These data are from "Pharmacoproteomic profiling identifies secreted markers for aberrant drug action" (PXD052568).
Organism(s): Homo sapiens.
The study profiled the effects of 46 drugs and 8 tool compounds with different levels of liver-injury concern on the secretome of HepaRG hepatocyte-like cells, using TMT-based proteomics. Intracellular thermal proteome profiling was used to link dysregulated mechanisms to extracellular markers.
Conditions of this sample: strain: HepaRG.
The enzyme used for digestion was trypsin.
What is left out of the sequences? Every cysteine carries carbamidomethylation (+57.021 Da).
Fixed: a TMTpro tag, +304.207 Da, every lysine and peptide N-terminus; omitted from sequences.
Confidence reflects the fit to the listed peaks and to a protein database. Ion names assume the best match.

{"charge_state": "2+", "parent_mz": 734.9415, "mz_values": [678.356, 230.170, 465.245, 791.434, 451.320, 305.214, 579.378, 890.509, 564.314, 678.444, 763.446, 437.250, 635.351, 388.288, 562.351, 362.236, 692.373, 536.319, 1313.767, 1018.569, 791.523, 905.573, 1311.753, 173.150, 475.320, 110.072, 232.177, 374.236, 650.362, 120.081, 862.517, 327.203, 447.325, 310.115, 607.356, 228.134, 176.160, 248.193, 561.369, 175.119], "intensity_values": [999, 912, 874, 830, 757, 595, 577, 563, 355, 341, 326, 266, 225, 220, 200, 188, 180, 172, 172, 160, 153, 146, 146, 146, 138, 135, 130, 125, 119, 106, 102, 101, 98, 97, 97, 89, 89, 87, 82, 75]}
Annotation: y1 +K = 451.320 | y2 +Q = 579.378 | y3 +V = 678.444 | y5 +NL = 905.573 | b1 +C = 465.245 | b2 +V = 564.314 | b3 +N = 678.356 | b4 +L = 791.434 | b5 +V = 890.509 | b6 +Q = 1018.569 | y2-H2O = 561.369 | y2-NH3 = 562.351 | a1 = 437.250 | a2 = 536.319 | a3 = 650.362 | a4 = 763.446 | a5 = 862.517 | NL internal = 228.134 | VNL internal = 327.203 | tag ion = 305.214
Candidate: CVNLVQK
P(correct): 99%
PTMs: only the fixed ones
Theoretical neutral mass: 1467.8729 Da
Measured neutral mass: 1467.868 Da